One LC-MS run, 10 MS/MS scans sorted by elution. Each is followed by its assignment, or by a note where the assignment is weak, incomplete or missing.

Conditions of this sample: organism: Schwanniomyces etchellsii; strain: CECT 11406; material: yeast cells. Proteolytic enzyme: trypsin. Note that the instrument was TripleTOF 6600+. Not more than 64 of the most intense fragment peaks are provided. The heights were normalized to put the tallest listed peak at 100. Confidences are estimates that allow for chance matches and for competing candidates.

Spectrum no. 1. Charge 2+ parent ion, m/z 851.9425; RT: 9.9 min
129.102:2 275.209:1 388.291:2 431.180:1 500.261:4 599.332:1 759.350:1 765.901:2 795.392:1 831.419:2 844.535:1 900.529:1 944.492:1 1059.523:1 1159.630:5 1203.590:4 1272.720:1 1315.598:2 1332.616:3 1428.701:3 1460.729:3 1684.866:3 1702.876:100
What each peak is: 275.209 [y2 +KK]; 388.291 [y3 +I]; 844.535 [y7]; 1159.630 [y10 +DEA]; 1272.720 [y11 +I]; 765.901 [y13^2+ +EE]; 431.180 [b4]; 1315.598 [b12]; 1428.701 [b13 +I]; 129.102 [y1-H2O]
Sequence: TAEEIDEANKVDIKK [0.90]
Calculated monoisotopic mass: 1701.8785 Da
Matched intensity: 14%
Bond coverage: 6 of 14
Precursor neutral mass: 1701.870 Da

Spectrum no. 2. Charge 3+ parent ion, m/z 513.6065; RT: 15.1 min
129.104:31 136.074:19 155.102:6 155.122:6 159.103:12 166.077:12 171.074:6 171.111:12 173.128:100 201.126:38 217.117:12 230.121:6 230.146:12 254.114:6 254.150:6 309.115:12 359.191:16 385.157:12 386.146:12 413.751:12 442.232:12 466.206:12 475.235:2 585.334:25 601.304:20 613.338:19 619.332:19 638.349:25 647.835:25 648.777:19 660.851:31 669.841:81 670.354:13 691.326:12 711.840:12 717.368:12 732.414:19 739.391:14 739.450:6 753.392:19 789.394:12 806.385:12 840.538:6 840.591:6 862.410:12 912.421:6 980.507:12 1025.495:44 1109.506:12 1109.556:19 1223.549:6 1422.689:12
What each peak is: 638.349 [y5]; 753.392 [y6 +D]; 980.507 [y9 +GGL]; 1109.556 [y10 +E]; 619.332 [y11^2+ +K]; 669.841 [y12^2+ +T]; 201.126 [b2 +TV]; 129.104 [y1-H2O]; 230.146 [y2-H2O]; 254.150 [y4-NH3^2+]; 660.851 [y12-H2O^2+]; 442.232 [b9-H2O^2+]; 173.128 [a2]; 136.074 [imm Y]
Sequence: TVTKEGGLDNYLTK [0.90]
Calculated monoisotopic mass: 1537.7988 Da
Matched intensity: 46%
Bond coverage: 6 of 13
Precursor neutral mass: 1537.798 Da

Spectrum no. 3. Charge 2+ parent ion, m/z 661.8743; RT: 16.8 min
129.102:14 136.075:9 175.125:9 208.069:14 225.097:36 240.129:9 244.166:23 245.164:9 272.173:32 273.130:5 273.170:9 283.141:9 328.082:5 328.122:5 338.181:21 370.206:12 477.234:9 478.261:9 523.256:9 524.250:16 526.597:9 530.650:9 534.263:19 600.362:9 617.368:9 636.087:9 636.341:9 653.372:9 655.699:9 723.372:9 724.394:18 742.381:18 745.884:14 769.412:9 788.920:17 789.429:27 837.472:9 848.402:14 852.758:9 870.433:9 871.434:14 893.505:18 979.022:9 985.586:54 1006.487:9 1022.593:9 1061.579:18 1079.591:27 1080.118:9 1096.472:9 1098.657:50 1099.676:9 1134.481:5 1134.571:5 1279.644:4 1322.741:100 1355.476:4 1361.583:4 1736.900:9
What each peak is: 244.166 [y2 +PK]; 600.362 [y6]; 985.586 [y10]; 1098.657 [y11 +I]; 225.097 [b2 +SH]; 338.181 [b3 +I]; 523.256 [b5 +AN]; 636.341 [b6 +I]; 723.372 [b7 +S]; 1079.591 [b11]; 129.102 [y1-H2O]; 1061.579 [b11-H2O]; 653.372 [p-NH3^2+]; 1322.741 [p]
Sequence: SHIANISGLSVPK [0.99]
Calculated monoisotopic mass: 1321.7354 Da
Matched intensity: 45%
Bond coverage: 6 of 12
Precursor neutral mass: 1321.734 Da

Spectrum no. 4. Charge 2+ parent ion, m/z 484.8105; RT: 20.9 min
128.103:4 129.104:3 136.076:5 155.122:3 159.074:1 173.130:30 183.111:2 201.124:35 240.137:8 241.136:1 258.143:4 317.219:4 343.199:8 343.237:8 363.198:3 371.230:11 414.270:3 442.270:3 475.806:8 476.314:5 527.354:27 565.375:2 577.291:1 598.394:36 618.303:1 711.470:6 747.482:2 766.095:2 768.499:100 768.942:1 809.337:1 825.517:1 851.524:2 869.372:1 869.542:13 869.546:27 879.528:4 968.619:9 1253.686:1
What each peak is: 317.219 [y3 +LGK]; 527.354 [y5 +PI]; 598.394 [y6 +A]; 711.470 [y7 +L]; 768.499 [y8 +G]; 869.546 [y9 +T]; 201.124 [b2 +VT]; 258.143 [b3 +G]; 371.230 [b4 +L]; 442.270 [b5 +A]; 851.524 [y9-H2O]; 183.111 [b2-H2O]; 240.137 [b3-H2O]; 747.482 [b8-H2O]; 173.130 [a2]; 343.237 [a4]; 414.270 [a5]; 475.806 [p-H2O^2+]; 968.619 [p]; 343.199 [int TGLA]
Sequence: VTGLAPILGK [0.99]
Calculated monoisotopic mass: 967.6066 Da
Matched intensity: 86%
Bond coverage: 6 of 9
Precursor neutral mass: 967.606 Da

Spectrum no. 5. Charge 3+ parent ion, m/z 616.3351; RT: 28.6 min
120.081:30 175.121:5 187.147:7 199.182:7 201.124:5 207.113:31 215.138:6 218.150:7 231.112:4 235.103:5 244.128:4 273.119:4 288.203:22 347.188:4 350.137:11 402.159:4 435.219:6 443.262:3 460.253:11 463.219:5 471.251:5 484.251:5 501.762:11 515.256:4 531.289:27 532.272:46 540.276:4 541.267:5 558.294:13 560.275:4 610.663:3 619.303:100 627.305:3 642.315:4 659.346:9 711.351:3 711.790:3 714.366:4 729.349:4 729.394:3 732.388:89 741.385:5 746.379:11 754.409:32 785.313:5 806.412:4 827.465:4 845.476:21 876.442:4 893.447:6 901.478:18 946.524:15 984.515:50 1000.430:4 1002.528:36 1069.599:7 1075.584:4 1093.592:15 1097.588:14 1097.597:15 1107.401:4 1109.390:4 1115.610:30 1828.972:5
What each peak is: 218.150 [y2 +AK]; 347.188 [y3 +E]; 532.272 [y5 +GQ]; 619.303 [y6 +S]; 732.388 [y7 +L]; 845.476 [y8 +L]; 946.524 [y9 +T]; 1093.592 [y10 +F]; 244.128 [b2 +DK]; 471.251 [b4 +LN]; 558.294 [b5 +S]; 754.409 [b7 +PV]; 901.478 [b8 +F]; 1002.528 [b9 +T]; 501.762 [b9^2+]; 1115.610 [b10 +L]; 201.124 [y2-NH3]; 714.366 [y7-H2O]; 827.465 [y8-H2O]; 1075.584 [y10-H2O]; 540.276 [b5-H2O]; 541.267 [b5-NH3]; 984.515 [b9-H2O]; 1097.597 [b10-H2O]; 806.412 [b15-H2O^2+]; 443.262 [a4]; 610.663 [p-NH3^3+]; 215.138 [int TL]; 273.119 [int SGQ]; 402.159 [int SGQE]; 120.081 [imm F]
Sequence: DKLNSPVFTLLSGQEAK [0.98]
Calculated monoisotopic mass: 1845.9836 Da
Matched intensity: 70%
Bond coverage: 11 of 16
Precursor neutral mass: 1845.983 Da

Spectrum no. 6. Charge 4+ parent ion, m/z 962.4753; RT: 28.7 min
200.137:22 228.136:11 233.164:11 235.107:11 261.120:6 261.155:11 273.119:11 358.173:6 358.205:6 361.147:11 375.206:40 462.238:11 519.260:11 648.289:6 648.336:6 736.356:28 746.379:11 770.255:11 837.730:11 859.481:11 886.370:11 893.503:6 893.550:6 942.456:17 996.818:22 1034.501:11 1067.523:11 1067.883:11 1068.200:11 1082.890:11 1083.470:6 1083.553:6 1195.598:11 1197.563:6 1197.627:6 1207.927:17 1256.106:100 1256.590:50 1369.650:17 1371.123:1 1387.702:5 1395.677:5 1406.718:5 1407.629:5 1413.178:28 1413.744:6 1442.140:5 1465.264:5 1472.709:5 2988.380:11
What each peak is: 736.356 [y11^2+]; 1256.106 [y20^2+]; 837.730 [y20^3+]; 1369.650 [y22^2+ +QV]; 1413.178 [y23^2+ +S]; 942.456 [y23^3+]; 2988.380 [y24 +Y]; 996.818 [y24^3+]; 1034.501 [y25^3+ +L]; 1067.523 [y26^3+ +V]; 228.136 [b2 +NL]; 375.206 [b3 +F]; 462.238 [b4 +S]; 519.260 [b5 +G]; 746.379 [b7 +QV]; 859.481 [b8 +L]; 358.173 [b3-NH3]; 200.137 [a2]; 235.107 [int FS]; 273.119 [int SGQ]
Sequence: NLFSGQVLYSQVPAYHQSQIDQQFPRPNWENR [0.90]
Calculated monoisotopic mass: 3845.8663 Da
Matched intensity: 61%
Bond coverage: 11 of 31
Precursor neutral mass: 3845.872 Da

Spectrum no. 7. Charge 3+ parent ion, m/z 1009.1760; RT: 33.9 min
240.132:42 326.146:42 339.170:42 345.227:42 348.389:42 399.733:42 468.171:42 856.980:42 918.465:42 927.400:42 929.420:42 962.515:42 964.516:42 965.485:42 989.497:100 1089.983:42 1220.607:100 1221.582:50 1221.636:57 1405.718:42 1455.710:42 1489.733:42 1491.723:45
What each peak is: 345.227 [y3 +IGR]; 964.516 [y8]; 1220.607 [y10 +QQ]; 989.497 [b8]; 1491.723 [b13]
Sequence: AKQEQQLYSQVTSNTVQQWTNAFIGR [0.60]
Precursor neutral mass: 3024.506 Da

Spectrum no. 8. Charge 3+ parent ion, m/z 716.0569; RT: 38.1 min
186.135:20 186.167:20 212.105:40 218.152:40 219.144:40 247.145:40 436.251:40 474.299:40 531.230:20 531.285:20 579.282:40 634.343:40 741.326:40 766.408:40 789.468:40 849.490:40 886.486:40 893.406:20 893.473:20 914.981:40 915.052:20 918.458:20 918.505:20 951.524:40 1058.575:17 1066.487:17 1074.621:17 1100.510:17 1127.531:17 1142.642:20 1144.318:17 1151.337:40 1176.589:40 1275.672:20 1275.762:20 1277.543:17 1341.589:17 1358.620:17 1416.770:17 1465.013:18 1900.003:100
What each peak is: 218.152 [y2 +AK]; 436.251 [y4 +FA]; 849.490 [y8]; 886.486 [y17^2+]; 914.981 [y18^2+ +G]; 1900.003 [y19 +A]; 247.145 [b2 +FV]
Sequence: FVAGPNVADLEAIGDKLFAAK [0.90]
Calculated monoisotopic mass: 2145.1470 Da
Matched intensity: 28%
Bond coverage: 6 of 20
Precursor neutral mass: 2145.149 Da

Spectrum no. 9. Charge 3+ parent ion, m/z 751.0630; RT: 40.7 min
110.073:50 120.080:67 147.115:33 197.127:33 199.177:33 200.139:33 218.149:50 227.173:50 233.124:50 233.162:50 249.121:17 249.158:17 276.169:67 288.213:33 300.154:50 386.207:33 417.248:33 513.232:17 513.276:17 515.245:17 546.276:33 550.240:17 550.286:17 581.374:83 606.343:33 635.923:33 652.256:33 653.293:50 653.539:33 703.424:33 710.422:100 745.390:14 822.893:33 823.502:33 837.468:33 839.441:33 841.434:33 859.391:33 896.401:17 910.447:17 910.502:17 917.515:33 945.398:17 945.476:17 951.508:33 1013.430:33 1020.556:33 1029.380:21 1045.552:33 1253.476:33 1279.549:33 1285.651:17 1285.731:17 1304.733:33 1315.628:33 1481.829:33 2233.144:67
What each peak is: 147.115 [y1 +K]; 218.149 [y2 +A]; 581.374 [y5 +HLL]; 710.422 [y6 +E]; 823.502 [y7 +I]; 1285.731 [y11]; 1481.829 [y13 +PV]; 200.139 [y2-H2O]; 249.121 [a2]; 745.390 [p-NH3^3+]; 110.073 [imm H]; 120.080 [imm F]
Sequence: EFGDLHAPVFDSLIEHLLAK [0.90]
Calculated monoisotopic mass: 2250.1685 Da
Matched intensity: 27%
Bond coverage: 7 of 19
Precursor neutral mass: 2250.167 Da

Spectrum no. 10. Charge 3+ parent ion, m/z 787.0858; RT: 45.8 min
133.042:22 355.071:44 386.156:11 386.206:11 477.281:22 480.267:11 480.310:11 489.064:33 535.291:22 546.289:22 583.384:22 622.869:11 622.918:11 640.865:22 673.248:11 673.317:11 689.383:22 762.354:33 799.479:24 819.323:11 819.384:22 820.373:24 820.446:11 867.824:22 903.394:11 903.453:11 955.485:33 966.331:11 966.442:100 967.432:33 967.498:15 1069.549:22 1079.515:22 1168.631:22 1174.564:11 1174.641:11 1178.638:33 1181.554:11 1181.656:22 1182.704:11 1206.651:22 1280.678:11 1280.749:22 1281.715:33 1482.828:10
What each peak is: 762.354 [y6]; 819.384 [y7 +G]; 966.442 [y8 +F]; 955.485 [b9]; 1181.656 [b11 +LI]; 640.865 [b12^2+ +V]
Sequence: DAAVNNLKELIVIFGSEWANR [0.90]
Calculated monoisotopic mass: 2358.2332 Da
Matched intensity: 25%
Bond coverage: 6 of 20
Precursor neutral mass: 2358.236 Da